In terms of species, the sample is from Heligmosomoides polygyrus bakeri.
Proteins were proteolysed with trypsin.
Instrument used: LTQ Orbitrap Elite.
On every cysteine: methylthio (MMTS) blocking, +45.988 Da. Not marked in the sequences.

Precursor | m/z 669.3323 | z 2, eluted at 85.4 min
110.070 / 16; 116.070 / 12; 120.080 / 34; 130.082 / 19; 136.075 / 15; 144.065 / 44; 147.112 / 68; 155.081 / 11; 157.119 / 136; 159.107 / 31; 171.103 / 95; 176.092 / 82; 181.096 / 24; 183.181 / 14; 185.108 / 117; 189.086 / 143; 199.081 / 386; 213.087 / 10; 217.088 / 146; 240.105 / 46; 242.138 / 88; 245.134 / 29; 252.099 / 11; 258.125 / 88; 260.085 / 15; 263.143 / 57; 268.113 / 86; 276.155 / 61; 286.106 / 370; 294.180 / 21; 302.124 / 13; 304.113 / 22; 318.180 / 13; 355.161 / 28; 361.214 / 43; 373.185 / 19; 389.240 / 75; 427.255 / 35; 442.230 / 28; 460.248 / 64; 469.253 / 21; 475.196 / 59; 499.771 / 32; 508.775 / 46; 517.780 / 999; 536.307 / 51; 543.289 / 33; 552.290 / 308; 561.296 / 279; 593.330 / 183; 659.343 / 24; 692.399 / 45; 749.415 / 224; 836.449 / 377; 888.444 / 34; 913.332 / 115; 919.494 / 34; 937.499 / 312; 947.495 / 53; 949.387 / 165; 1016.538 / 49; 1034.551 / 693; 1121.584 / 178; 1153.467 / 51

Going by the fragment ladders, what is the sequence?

For precursor m/z 669.3323 and charge 2+: neutral mass 1336.650 Da.

y series, read from the C-terminus, beginning at water plus a proton (19.018):
y1 147.112: +128.094 = K
y2 276.155: +129.043 = E
y3 389.240: +113.085 = L/I
y4 536.307: +147.067 = F
y5 593.330: +57.023 = G
y6 692.399: +99.069 = V
y7 749.415: +57.016 = G
y8 836.449: +87.034 = S
y9 937.499: +101.050 = T
y10 1034.551: +97.052 = P
y11 1121.584: +87.033 = S
MH+ exceeds the last y ion by 216.07, corresponding to a gap (could be D + T, or E + S, in either order)

Partial sequence: <216.07>SPTSGVGFLEK. Any L could be I.

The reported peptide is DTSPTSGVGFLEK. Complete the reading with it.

DT weighs 216.075, for the gap of 216.07.
The whole peptide comes to 1336.651 Da, against 1336.650 measured.

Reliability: 0.99
Labelled peaks: imm(F) = 120.080; y1 = 147.112; a2 = 189.086; y2 = 276.155; b3-H2O = 286.106; b3 = 304.113; internal GFL = 318.180; y3 = 389.240; internal PTSGV = 442.230; y9-H2O^2 = 460.248; y9^2 = 469.253; y10-H2O^2 = 508.775; y10^2 = 517.780; y4 = 536.307; y11-H2O^2 = 552.290; y11^2 = 561.296; y5 = 593.330; y6 = 692.399; y7 = 749.415; y8 = 836.449; y9-H2O = 919.494; y9 = 937.499; y10-H2O = 1016.538; y10 = 1034.551; y11 = 1121.584